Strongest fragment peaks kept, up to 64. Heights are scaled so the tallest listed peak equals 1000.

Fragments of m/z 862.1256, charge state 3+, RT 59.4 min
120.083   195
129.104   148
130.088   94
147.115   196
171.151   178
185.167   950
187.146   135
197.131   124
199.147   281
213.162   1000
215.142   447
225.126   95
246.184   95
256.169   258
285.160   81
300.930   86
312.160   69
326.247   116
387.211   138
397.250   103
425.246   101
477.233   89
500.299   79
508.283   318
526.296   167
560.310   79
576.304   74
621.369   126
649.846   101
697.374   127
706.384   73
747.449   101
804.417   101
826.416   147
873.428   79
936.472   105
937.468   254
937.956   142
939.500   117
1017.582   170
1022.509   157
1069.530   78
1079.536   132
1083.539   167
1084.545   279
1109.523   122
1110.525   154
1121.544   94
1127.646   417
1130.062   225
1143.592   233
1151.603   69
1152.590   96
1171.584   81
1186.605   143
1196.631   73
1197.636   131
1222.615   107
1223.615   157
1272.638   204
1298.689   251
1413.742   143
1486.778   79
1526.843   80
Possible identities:
1) IVITNGLEEETIEGFIEHNEAVK | 99%
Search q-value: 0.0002
Protein match: ABC transporter ATP-binding protein (RAK27_02125, A0AAW9JZ84)
Position in protein: 220-242
Species: Carnobacterium maltaromaticum
Observed mass: 2583.355 Da
Marked peaks: 120.083: imm(F), 129.104: y1-H2O, 130.088: y1-NH3, 147.115: y1, 185.167: a2, 187.146: internal-IT-CO, 197.131: internal-IT-H2O, 213.162: b2, 215.142: internal-IT, 246.184: y2, 285.160: internal-NGL, 326.247: b3, 560.310: y5, 697.374: y6, 826.416: y7, 939.500: y8, 1022.509: y18^2, 1079.536: y19^2, 1121.544: y20-NH3^2, 1130.062: y20^2, 1143.592: y10, 1186.605: y21^2, 1272.638: y11, 1486.778: y13

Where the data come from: Sample conditions: material: bacterial cells; medium: meat simulation medium; time: exponential growth phase. Proteins were cut into peptides with trypsin. Mass spectrometer: Q Exactive HF-X. Fragmentation method: HCD.